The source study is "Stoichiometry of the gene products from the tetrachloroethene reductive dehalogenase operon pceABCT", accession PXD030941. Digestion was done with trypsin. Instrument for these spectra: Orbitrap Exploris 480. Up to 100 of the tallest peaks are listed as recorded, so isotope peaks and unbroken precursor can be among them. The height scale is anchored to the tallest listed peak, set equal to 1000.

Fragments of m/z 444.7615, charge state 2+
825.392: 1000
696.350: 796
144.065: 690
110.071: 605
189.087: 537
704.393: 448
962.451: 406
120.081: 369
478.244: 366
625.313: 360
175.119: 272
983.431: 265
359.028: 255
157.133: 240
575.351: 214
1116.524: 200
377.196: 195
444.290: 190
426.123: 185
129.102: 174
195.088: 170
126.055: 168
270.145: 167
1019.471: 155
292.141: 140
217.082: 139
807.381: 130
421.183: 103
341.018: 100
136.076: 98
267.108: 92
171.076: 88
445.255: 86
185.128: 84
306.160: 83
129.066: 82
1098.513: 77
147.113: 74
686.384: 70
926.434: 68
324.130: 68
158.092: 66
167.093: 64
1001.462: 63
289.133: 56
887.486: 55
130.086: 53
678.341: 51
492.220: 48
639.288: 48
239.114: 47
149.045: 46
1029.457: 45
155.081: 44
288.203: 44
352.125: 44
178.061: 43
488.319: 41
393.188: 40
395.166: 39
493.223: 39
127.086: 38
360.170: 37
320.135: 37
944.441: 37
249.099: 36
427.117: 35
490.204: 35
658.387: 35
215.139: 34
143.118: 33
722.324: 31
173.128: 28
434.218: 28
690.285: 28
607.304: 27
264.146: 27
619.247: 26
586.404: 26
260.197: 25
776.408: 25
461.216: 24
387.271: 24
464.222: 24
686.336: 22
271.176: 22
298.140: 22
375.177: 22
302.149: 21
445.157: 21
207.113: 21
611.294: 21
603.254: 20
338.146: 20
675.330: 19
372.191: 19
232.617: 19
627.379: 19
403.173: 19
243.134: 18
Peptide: ALESTVLR
Conf.: good
Formula: C38H69N11O13; Monoisotopic mass: 887.5076 Da; Mass error: +0.9 ppm; Share of listed intensity explained: 13%; Stretches of unproven order: A1-L2
Peak assignments: 175.119 y1, 288.203 y2, 387.271 y3, 488.319 y4, 575.351 y5, 704.393 y6, 185.128 b2, 158.092 y1-NH3, 271.176 y2-NH3, 686.384 y6-H2O, 157.133 a2